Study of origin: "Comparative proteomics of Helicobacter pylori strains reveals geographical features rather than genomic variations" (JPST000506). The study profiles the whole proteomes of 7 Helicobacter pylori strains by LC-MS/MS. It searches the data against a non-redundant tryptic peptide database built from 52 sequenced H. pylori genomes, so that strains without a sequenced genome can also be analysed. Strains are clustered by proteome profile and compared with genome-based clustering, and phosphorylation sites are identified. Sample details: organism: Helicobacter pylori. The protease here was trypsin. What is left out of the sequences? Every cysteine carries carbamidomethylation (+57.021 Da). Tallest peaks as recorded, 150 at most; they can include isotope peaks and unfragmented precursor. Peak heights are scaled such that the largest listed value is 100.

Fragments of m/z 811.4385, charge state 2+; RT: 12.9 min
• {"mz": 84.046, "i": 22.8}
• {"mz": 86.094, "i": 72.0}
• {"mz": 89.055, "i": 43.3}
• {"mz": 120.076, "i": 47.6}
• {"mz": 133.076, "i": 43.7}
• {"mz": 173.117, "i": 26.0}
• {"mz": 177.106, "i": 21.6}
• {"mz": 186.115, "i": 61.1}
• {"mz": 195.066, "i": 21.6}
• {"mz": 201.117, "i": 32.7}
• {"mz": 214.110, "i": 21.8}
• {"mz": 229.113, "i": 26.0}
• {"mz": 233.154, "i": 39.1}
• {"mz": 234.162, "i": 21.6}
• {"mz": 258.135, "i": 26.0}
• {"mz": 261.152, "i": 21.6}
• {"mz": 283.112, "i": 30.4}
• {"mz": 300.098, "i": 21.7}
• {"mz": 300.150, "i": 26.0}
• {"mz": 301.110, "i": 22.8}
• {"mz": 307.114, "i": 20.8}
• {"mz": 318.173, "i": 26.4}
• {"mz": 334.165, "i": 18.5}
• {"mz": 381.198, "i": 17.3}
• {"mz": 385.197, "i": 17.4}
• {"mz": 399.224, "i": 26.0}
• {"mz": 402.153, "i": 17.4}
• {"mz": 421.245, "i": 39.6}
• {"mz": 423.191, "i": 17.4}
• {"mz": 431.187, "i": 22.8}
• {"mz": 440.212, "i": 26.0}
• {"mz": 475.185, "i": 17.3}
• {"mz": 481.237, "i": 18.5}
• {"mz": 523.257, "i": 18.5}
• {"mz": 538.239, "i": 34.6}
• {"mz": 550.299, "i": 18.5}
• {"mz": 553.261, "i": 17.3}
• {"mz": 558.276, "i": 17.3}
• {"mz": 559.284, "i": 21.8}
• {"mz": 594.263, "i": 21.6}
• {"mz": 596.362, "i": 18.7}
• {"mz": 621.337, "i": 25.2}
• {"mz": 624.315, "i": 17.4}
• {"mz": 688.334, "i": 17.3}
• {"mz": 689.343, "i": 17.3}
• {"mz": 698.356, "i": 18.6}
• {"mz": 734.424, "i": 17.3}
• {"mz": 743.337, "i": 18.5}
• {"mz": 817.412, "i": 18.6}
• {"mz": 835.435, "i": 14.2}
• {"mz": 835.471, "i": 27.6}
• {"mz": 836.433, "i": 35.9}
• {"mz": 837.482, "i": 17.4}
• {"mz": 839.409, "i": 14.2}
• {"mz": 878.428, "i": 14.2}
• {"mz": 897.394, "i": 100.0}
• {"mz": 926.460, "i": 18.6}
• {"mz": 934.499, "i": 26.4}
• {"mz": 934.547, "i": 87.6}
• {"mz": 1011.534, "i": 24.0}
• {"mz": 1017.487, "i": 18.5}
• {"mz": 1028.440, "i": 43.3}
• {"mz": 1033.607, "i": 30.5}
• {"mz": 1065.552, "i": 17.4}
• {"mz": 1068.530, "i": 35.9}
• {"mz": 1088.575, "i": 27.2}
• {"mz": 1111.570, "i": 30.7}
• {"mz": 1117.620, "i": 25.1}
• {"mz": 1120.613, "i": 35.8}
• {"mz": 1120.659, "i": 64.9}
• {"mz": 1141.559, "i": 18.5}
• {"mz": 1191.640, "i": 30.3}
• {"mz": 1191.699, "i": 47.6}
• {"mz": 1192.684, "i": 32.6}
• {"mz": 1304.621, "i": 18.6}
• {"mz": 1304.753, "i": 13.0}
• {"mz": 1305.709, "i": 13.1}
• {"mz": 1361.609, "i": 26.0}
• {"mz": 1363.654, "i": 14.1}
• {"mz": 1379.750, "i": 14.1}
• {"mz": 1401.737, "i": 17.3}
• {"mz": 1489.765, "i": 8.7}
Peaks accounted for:
550.299: y4
621.337: y5 +A
734.424: y6 +I
835.471: y7 +T
934.547: y8 +V
1033.607: y9 +V
1304.753: y12 +LAS
84.046: imm(E-H2O)
Best candidate: ETSLASVVTIAEVFR
Probability correct: 90%
Elemental formula: C72H120N18O24
Calculated monoisotopic mass: 1620.8723 Da
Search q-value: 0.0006
Observed mass: 1620.862 Da
Residues the ladder does not order: E1-S3, L4-S6, E12-R15